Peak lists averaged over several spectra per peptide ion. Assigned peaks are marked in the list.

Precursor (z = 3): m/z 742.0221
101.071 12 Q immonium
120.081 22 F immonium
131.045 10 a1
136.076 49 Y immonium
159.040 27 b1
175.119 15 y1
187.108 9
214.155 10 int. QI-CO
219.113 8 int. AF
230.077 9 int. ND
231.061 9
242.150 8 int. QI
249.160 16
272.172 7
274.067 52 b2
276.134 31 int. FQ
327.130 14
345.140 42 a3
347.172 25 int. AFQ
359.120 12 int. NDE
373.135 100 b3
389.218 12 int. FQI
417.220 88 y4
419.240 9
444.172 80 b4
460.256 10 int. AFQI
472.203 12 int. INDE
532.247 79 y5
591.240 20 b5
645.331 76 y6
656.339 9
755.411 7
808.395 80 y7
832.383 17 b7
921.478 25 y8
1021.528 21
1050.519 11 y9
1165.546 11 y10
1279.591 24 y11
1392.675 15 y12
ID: (carb)-DDVAFQIINDELYLDGNAR
Confidence in the match: very strong, 99%
PTMs: carbamylation on the N-terminus
Bonds covered: 15 of 18

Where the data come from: Source species: Escherichia coli. Fragmentation = HCD.